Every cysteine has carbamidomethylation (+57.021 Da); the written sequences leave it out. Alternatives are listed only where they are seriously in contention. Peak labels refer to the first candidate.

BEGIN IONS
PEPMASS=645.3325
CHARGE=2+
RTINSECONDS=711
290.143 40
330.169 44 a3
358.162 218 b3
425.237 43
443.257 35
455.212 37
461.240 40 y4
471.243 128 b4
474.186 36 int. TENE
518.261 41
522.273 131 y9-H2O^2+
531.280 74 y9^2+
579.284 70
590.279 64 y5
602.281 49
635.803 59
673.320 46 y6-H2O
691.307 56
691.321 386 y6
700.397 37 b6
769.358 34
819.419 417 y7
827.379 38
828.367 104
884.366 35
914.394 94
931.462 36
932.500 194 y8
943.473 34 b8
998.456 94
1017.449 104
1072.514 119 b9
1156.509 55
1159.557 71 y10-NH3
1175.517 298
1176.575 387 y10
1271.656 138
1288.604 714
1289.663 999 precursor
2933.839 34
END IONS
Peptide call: LDEIKTENEAK, 99%
Molecular formula: C54H92N14O22; Calculated mass: 1288.6511 Da; Explained intensity: 61%; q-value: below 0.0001; Residues the ladder does not order: A10-K11

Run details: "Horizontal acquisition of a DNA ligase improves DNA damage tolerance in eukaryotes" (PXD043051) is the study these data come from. The sample was obtained from Adineta vaga. The sample: material: whole animal soluble protein extract. Proteolysis: trypsin. Which instrument? timsTOF Pro.